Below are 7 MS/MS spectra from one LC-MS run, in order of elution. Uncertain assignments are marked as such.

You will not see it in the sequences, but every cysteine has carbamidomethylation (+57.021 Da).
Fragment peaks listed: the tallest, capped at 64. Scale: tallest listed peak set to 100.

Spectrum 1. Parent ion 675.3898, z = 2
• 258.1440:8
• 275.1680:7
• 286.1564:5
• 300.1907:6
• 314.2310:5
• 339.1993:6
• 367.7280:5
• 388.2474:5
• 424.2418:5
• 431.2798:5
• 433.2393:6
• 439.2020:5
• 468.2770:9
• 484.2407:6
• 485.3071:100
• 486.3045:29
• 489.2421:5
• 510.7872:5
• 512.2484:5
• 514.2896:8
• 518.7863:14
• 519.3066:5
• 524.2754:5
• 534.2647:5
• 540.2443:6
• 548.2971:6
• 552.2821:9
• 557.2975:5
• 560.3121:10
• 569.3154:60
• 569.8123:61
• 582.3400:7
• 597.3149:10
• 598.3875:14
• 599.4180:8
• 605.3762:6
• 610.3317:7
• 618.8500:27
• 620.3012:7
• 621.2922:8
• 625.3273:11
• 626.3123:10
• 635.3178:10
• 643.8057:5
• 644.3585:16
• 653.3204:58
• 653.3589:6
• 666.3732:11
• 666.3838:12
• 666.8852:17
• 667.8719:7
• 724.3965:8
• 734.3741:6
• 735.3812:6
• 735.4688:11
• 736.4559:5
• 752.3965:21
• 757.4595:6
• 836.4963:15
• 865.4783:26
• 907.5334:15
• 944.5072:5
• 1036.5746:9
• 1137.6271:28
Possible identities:
1. IVTEATHIPLQK, confident
Fragment assignments:
• 258.1440:8 (y2-NH3)
• 275.1680:7 (y2)
• 286.1564:5 (?)
• 300.1907:6 (?)
• 314.2310:5 (?)
• 339.1993:6 (PLQ internal)
• 367.7280:5 (?)
• 388.2474:5 (?)
• 424.2418:5 (b8-H2O(2+))
• 431.2798:5 (?)
• 433.2393:6 (b8(2+))
• 439.2020:5 (?)
• 468.2770:9 (y4-NH3)
• 484.2407:6 (?)
• 485.3071:100 (y4)
• 486.3045:29 (?)
• 489.2421:5 (?)
• 510.7872:5 (?)
• 512.2484:5 (?)
• 514.2896:8 (b5)
• 518.7863:14 (y9(2+))
• 519.3066:5 (?)
• 524.2754:5 (?)
• 534.2647:5 (?)
• 540.2443:6 (?)
• 548.2971:6 (?)
• 552.2821:9 (?)
• 557.2975:5 (?)
• 560.3121:10 (y10-H2O(2+))
• 569.3154:60 (y10(2+))
• 569.8123:61 (y10(2+) isotope)
• 582.3400:7 (?)
• 597.3149:10 (b6-H2O)
• 598.3875:14 (y5)
• 599.4180:8 (?)
• 605.3762:6 (?)
• 610.3317:7 (y11-NH3(2+))
• 618.8500:27 (y11(2+))
• 620.3012:7 (?)
• 621.2922:8 (?)
• 625.3273:11 (?)
• 626.3123:10 (?)
• 635.3178:10 (?)
• 643.8057:5 (?)
• 644.3585:16 (?)
• 653.3204:58 (?)
• 653.3589:6 (?)
• 666.3732:11 (?)
• 666.3838:12 (precursor-H2O(2+))
• 666.8852:17 (precursor-NH3(2+))
• 667.8719:7 (?)
• 724.3965:8 (a7)
• 734.3741:6 (b7-H2O)
• 735.3812:6 (?)
• 735.4688:11 (?)
• 736.4559:5 (?)
• 752.3965:21 (b7)
• 757.4595:6 (?)
• 836.4963:15 (y7)
• 865.4783:26 (b8)
• 907.5334:15 (y8)
• 944.5072:5 (b9-H2O)
• 1036.5746:9 (y9)
• 1137.6271:28 (y10)

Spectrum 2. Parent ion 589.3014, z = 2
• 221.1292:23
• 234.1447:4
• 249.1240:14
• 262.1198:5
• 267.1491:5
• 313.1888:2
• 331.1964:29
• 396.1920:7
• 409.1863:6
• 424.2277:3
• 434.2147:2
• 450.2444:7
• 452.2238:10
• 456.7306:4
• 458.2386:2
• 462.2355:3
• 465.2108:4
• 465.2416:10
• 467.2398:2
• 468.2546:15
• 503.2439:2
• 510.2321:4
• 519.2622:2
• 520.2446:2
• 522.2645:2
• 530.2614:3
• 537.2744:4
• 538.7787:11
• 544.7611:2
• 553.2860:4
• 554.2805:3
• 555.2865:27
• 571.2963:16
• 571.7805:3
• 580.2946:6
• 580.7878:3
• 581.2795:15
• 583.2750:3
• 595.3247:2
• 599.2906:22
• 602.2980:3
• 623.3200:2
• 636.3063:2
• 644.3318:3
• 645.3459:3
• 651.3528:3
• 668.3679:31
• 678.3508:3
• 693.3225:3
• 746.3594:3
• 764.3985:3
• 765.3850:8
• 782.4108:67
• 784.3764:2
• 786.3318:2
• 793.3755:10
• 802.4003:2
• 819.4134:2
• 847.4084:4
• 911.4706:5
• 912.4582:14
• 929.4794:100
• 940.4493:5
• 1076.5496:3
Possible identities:
1. TFFNLSHPSK, confident
Fragment assignments:
• 221.1292:23 (a2)
• 234.1447:4 (y2)
• 249.1240:14 (b2)
• 262.1198:5 (FN internal)
• 267.1491:5 (?)
• 313.1888:2 (y3-H2O)
• 331.1964:29 (y3)
• 396.1920:7 (b3)
• 409.1863:6 (FFN internal)
• 424.2277:3 (?)
• 434.2147:2 (?)
• 450.2444:7 (y4-H2O)
• 452.2238:10 (NLSH internal)
• 456.7306:4 (y8-NH3(2+))
• 458.2386:2 (?)
• 462.2355:3 (FNLS internal)
• 465.2108:4 (?)
• 465.2416:10 (y8(2+))
• 467.2398:2 (?)
• 468.2546:15 (y4)
• 503.2439:2 (?)
• 510.2321:4 (b4)
• 519.2622:2 (?)
• 520.2446:2 (?)
• 522.2645:2 (?)
• 530.2614:3 (y9-NH3(2+))
• 537.2744:4 (y5-H2O)
• 538.7787:11 (y9(2+))
• 544.7611:2 (?)
• 553.2860:4 (?)
• 554.2805:3 (?)
• 555.2865:27 (y5)
• 571.2963:16 (?)
• 571.7805:3 (?)
• 580.2946:6 (precursor-H2O(2+))
• 580.7878:3 (precursor-NH3(2+))
• 581.2795:15 (?)
• 583.2750:3 (?)
• 595.3247:2 (a5)
• 599.2906:22 (?)
• 602.2980:3 (?)
• 623.3200:2 (b5)
• 636.3063:2 (?)
• 644.3318:3 (?)
• 645.3459:3 (?)
• 651.3528:3 (y6-NH3)
• 668.3679:31 (y6)
• 678.3508:3 (?)
• 693.3225:3 (b6-NH3)
• 746.3594:3 (?)
• 764.3985:3 (y7-H2O)
• 765.3850:8 (y7-NH3)
• 782.4108:67 (y7)
• 784.3764:2 (?)
• 786.3318:2 (?)
• 793.3755:10 (?)
• 802.4003:2 (?)
• 819.4134:2 (a7)
• 847.4084:4 (b7)
• 911.4706:5 (y8-H2O)
• 912.4582:14 (y8-NH3)
• 929.4794:100 (y8)
• 940.4493:5 (?)
• 1076.5496:3 (y9)

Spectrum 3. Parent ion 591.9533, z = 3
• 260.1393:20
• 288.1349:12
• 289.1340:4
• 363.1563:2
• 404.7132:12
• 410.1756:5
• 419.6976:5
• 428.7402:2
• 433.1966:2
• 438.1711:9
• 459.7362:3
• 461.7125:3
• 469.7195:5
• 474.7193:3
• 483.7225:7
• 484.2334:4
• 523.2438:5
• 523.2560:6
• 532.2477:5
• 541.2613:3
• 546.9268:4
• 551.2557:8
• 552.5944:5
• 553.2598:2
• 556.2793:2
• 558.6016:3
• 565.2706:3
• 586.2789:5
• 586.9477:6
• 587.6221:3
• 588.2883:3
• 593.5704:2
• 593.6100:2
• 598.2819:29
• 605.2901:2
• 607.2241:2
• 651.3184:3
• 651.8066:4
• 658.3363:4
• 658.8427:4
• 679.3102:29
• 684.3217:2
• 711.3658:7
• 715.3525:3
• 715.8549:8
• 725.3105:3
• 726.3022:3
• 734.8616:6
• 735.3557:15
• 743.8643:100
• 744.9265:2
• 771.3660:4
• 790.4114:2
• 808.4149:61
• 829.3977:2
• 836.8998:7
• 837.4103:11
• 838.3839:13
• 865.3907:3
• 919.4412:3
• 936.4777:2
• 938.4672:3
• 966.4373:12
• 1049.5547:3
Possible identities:
1. TWGGGHEIQPLGSSYGK, confident
Fragment assignments:
• 260.1393:20 (a2)
• 288.1349:12 (b2)
• 289.1340:4 (?)
• 363.1563:2 (b7(2+))
• 404.7132:12 (y8(2+))
• 410.1756:5 (?)
• 419.6976:5 (b8(2+))
• 428.7402:2 (?)
• 433.1966:2 (?)
• 438.1711:9 (?)
• 459.7362:3 (y9-H2O(2+))
• 461.7125:3 (?)
• 469.7195:5 (?)
• 474.7193:3 (b9-H2O(2+))
• 483.7225:7 (b9(2+))
• 484.2334:4 (?)
• 523.2438:5 (b10-H2O(2+))
• 523.2560:6 (y5-H2O)
• 532.2477:5 (b10(2+))
• 541.2613:3 (y5)
• 546.9268:4 (?)
• 551.2557:8 (?)
• 552.5944:5 (?)
• 553.2598:2 (?)
• 556.2793:2 (?)
• 558.6016:3 (?)
• 565.2706:3 (?)
• 586.2789:5 (precursor-NH3(3+))
• 586.9477:6 (?)
• 587.6221:3 (?)
• 588.2883:3 (?)
• 593.5704:2 (?)
• 593.6100:2 (?)
• 598.2819:29 (y6)
• 605.2901:2 (PLGSSY internal)
• 607.2241:2 (?)
• 651.3184:3 (?)
• 651.8066:4 (b13-H2O(2+))
• 658.3363:4 (y12(2+))
• 658.8427:4 (y12(2+) isotope)
• 679.3102:29 (?)
• 684.3217:2 (?)
• 711.3658:7 (y7)
• 715.3525:3 (y14(2+))
• 715.8549:8 (?)
• 725.3105:3 (b7)
• 726.3022:3 (?)
• 734.8616:6 (y15-H2O(2+))
• 735.3557:15 (y15-NH3(2+))
• 743.8643:100 (y15(2+))
• 744.9265:2 (?)
• 771.3660:4 (?)
• 790.4114:2 (y8-H2O)
• 808.4149:61 (y8)
• 829.3977:2 (?)
• 836.8998:7 (y16(2+))
• 837.4103:11 (?)
• 838.3839:13 (b8)
• 865.3907:3 (?)
• 919.4412:3 (y9-NH3)
• 936.4777:2 (y9)
• 938.4672:3 (?)
• 966.4373:12 (b9)
• 1049.5547:3 (y10)

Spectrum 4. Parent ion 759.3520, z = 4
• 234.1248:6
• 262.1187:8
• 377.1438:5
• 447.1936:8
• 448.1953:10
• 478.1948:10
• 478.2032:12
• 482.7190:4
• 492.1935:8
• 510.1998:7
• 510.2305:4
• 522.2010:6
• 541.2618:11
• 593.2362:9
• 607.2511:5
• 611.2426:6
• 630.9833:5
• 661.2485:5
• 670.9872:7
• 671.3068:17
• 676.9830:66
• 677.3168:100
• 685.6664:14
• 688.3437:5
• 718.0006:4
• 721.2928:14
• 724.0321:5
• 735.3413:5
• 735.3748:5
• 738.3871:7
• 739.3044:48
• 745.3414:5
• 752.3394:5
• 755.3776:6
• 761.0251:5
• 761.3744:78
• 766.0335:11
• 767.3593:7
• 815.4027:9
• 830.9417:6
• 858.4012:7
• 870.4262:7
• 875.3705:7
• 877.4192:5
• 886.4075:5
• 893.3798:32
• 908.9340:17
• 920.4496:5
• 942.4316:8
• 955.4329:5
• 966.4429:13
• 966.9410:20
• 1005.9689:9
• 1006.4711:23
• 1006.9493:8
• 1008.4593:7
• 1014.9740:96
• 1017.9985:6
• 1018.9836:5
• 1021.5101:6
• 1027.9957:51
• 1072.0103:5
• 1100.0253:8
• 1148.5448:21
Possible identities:
1. NFTM[+15.9949]TQPGLPDTNIQDHSGYLQFEHK, fairly confident
Fragment assignments:
• 234.1248:6 (a2)
• 262.1187:8 (b2)
• 377.1438:5 (?)
• 447.1936:8 (?)
• 448.1953:10 (?)
• 478.1948:10 (TM[+15.9949]TQ internal)
• 478.2032:12 (?)
• 482.7190:4 (?)
• 492.1935:8 (b4-H2O)
• 510.1998:7 (b4)
• 510.2305:4 (?)
• 522.2010:6 (?)
• 541.2618:11 (PDTNI internal)
• 593.2362:9 (b5-H2O)
• 607.2511:5 (?)
• 611.2426:6 (b5)
• 630.9833:5 (?)
• 661.2485:5 (?)
• 670.9872:7 (?)
• 671.3068:17 (y5-NH3)
• 676.9830:66 (y17(3+))
• 677.3168:100 (y17(3+) isotope)
• 685.6664:14 (?)
• 688.3437:5 (y5)
• 718.0006:4 (?)
• 721.2928:14 (b6-H2O)
• 724.0321:5 (?)
• 735.3413:5 (?)
• 735.3748:5 (?)
• 738.3871:7 (?)
• 739.3044:48 (b6)
• 745.3414:5 (?)
• 752.3394:5 (?)
• 755.3776:6 (?)
• 761.0251:5 (?)
• 761.3744:78 (?)
• 766.0335:11 (y20(3+))
• 767.3593:7 (?)
• 815.4027:9 (?)
• 830.9417:6 (?)
• 858.4012:7 (y14(2+))
• 870.4262:7 (?)
• 875.3705:7 (b8-H2O)
• 877.4192:5 (?)
• 886.4075:5 (?)
• 893.3798:32 (b8)
• 908.9340:17 (y15(2+))
• 920.4496:5 (?)
• 942.4316:8 (?)
• 955.4329:5 (b17-NH3(2+))
• 966.4429:13 (y16(2+))
• 966.9410:20 (y16(2+) isotope)
• 1005.9689:9 (y17-H2O(2+))
• 1006.4711:23 (b9)
• 1006.9493:8 (?)
• 1008.4593:7 (?)
• 1014.9740:96 (y17(2+))
• 1017.9985:6 (?)
• 1018.9836:5 (?)
• 1021.5101:6 (y8)
• 1027.9957:51 (?)
• 1072.0103:5 (?)
• 1100.0253:8 (y19(2+))
• 1148.5448:21 (y20(2+))

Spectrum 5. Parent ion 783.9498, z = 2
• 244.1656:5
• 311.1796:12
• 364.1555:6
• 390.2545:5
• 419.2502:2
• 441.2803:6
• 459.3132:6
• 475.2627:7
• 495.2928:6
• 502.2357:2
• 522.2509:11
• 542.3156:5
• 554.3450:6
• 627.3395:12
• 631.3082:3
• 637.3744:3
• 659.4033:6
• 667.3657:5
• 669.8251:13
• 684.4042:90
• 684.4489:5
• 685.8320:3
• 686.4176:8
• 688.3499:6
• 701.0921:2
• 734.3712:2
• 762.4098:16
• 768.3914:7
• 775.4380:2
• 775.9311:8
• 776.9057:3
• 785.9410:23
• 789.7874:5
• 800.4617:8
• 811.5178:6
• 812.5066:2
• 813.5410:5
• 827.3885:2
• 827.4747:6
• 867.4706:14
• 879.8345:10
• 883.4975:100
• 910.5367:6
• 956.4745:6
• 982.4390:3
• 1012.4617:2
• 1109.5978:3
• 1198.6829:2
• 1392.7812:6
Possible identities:
1. RVGATLGIDPELLGR, tentative
Fragment assignments:
• 244.1656:5 (?)
• 311.1796:12 (?)
• 364.1555:6 (?)
• 390.2545:5 (?)
• 419.2502:2 (?)
• 441.2803:6 (y4-NH3)
• 459.3132:6 (?)
• 475.2627:7 (?)
• 495.2928:6 (?)
• 502.2357:2 (?)
• 522.2509:11 (?)
• 542.3156:5 (?)
• 554.3450:6 (?)
• 627.3395:12 (?)
• 631.3082:3 (?)
• 637.3744:3 (b7-H2O)
• 659.4033:6 (?)
• 667.3657:5 (y6-NH3)
• 669.8251:13 (?)
• 684.4042:90 (y6)
• 684.4489:5 (?)
• 685.8320:3 (?)
• 686.4176:8 (?)
• 688.3499:6 (?)
• 701.0921:2 (?)
• 734.3712:2 (?)
• 762.4098:16 (?)
• 768.3914:7 (?)
• 775.4380:2 (precursor-NH3(2+))
• 775.9311:8 (?)
• 776.9057:3 (?)
• 785.9410:23 (?)
• 789.7874:5 (?)
• 800.4617:8 (?)
• 811.5178:6 (?)
• 812.5066:2 (?)
• 813.5410:5 (?)
• 827.3885:2 (?)
• 827.4747:6 (?)
• 867.4706:14 (?)
• 879.8345:10 (?)
• 883.4975:100 (b9)
• 910.5367:6 (?)
• 956.4745:6 (?)
• 982.4390:3 (?)
• 1012.4617:2 (?)
• 1109.5978:3 (b11)
• 1198.6829:2 (?)
• 1392.7812:6 (b14)

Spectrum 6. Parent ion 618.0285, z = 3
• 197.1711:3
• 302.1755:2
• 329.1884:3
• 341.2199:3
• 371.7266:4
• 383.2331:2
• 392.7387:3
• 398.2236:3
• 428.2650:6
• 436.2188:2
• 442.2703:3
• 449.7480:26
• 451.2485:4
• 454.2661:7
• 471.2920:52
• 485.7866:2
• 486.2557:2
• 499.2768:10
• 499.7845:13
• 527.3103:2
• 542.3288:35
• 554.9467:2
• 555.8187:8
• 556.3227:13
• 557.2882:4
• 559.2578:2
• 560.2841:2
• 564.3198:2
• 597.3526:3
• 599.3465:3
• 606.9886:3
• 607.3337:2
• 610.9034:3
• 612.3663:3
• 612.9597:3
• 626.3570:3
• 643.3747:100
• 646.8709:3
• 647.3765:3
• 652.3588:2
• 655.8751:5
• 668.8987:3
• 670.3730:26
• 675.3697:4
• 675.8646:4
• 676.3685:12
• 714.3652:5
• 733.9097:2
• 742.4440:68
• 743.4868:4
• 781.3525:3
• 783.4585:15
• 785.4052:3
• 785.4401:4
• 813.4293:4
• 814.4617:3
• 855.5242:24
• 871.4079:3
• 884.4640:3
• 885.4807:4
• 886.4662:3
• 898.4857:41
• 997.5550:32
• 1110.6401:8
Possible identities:
1. ALKEDLIDVLVTAPINK, confident
Fragment assignments:
• 197.1711:3 (?)
• 302.1755:2 (?)
• 329.1884:3 (?)
• 341.2199:3 (?)
• 371.7266:4 (y7(2+))
• 383.2331:2 (b7-H2O(2+))
• 392.7387:3 (?)
• 398.2236:3 (?)
• 428.2650:6 (y8(2+))
• 436.2188:2 (?)
• 442.2703:3 (b4)
• 449.7480:26 (b8(2+))
• 451.2485:4 (?)
• 454.2661:7 (y4-NH3)
• 471.2920:52 (y4)
• 485.7866:2 (?)
• 486.2557:2 (LKED internal)
• 499.2768:10 (b9(2+))
• 499.7845:13 (?)
• 527.3103:2 (?)
• 542.3288:35 (y5)
• 554.9467:2 (?)
• 555.8187:8 (b10(2+))
• 556.3227:13 (?)
• 557.2882:4 (b5)
• 559.2578:2 (?)
• 560.2841:2 (?)
• 564.3198:2 (?)
• 597.3526:3 (?)
• 599.3465:3 (?)
• 606.9886:3 (?)
• 607.3337:2 (?)
• 610.9034:3 (?)
• 612.3663:3 (precursor-NH3(3+))
• 612.9597:3 (?)
• 626.3570:3 (y6-NH3)
• 643.3747:100 (y6)
• 646.8709:3 (b12-H2O(2+))
• 647.3765:3 (b12-NH3(2+))
• 652.3588:2 (b6-H2O)
• 655.8751:5 (b12(2+))
• 668.8987:3 (?)
• 670.3730:26 (b6)
• 675.3697:4 (?)
• 675.8646:4 (?)
• 676.3685:12 (?)
• 714.3652:5 (?)
• 733.9097:2 (?)
• 742.4440:68 (y7)
• 743.4868:4 (?)
• 781.3525:3 (?)
• 783.4585:15 (b7)
• 785.4052:3 (?)
• 785.4401:4 (?)
• 813.4293:4 (?)
• 814.4617:3 (?)
• 855.5242:24 (y8)
• 871.4079:3 (?)
• 884.4640:3 (?)
• 885.4807:4 (?)
• 886.4662:3 (?)
• 898.4857:41 (b8)
• 997.5550:32 (b9)
• 1110.6401:8 (b10)

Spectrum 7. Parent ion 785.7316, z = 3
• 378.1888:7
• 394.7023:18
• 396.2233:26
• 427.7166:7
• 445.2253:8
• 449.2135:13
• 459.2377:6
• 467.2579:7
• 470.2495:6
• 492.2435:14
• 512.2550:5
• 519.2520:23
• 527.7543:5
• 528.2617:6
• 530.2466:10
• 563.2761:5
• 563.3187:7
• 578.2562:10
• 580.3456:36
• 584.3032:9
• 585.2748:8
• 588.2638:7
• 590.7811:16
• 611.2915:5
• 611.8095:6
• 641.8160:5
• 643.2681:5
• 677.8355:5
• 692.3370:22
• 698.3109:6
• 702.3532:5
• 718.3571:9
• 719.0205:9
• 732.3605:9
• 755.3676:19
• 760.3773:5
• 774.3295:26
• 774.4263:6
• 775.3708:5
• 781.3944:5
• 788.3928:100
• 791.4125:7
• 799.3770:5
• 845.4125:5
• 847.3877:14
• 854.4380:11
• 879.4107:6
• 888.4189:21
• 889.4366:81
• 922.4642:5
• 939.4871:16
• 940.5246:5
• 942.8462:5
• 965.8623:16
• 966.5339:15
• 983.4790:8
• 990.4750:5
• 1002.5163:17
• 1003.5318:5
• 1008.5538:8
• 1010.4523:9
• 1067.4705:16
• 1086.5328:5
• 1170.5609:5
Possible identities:
1. ALPANLPDFVEADITPLEMGNK, fairly confident
Fragment assignments:
• 378.1888:7 (?)
• 394.7023:18 (y7(2+))
• 396.2233:26 (LPAN internal)
• 427.7166:7 (?)
• 445.2253:8 (y8(2+))
• 449.2135:13 (y4)
• 459.2377:6 (?)
• 467.2579:7 (b5)
• 470.2495:6 (?)
• 492.2435:14 (?)
• 512.2550:5 (?)
• 519.2520:23 (?)
• 527.7543:5 (?)
• 528.2617:6 (?)
• 530.2466:10 (?)
• 563.2761:5 (?)
• 563.3187:7 (b6-NH3)
• 578.2562:10 (y5)
• 580.3456:36 (b6)
• 584.3032:9 (?)
• 585.2748:8 (?)
• 588.2638:7 (PDFVE internal)
• 590.7811:16 (?)
• 611.2915:5 (?)
• 611.8095:6 (?)
• 641.8160:5 (?)
• 643.2681:5 (?)
• 677.8355:5 (?)
• 692.3370:22 (?)
• 698.3109:6 (?)
• 702.3532:5 (?)
• 718.3571:9 (?)
• 719.0205:9 (?)
• 732.3605:9 (?)
• 755.3676:19 (?)
• 760.3773:5 (?)
• 774.3295:26 (?)
• 774.4263:6 (?)
• 775.3708:5 (?)
• 781.3944:5 (?)
• 788.3928:100 (y7)
• 791.4125:7 (?)
• 799.3770:5 (?)
• 845.4125:5 (?)
• 847.3877:14 (?)
• 854.4380:11 (?)
• 879.4107:6 (y16-H2O(2+))
• 888.4189:21 (y16(2+))
• 889.4366:81 (y8)
• 922.4642:5 (b9-NH3)
• 939.4871:16 (b9)
• 940.5246:5 (?)
• 942.8462:5 (?)
• 965.8623:16 (?)
• 966.5339:15 (?)
• 983.4790:8 (?)
• 990.4750:5 (?)
• 1002.5163:17 (y9)
• 1003.5318:5 (?)
• 1008.5538:8 (?)
• 1010.4523:9 (?)
• 1067.4705:16 (?)
• 1086.5328:5 (?)
• 1170.5609:5 (y11-H2O)

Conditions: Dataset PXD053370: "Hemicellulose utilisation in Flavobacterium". Sample origin: Flavobacterium sp. F52. Whole-cell proteomics of Flavobacterium strains grown on xyloglucan versus glucose as sole carbon source to identify the machinery for xyloglucan utilisation. Triplicate cultures were compared by label-free quantification, revealing an induced polysaccharide utilisation locus (XyGUL). Experimental condition: strain: DSM2064 (UW101); material: whole cells; medium: minimal A medium with xyloglucan. Digestion enzyme: trypsin. Analysis was carried out on Orbitrap Fusion.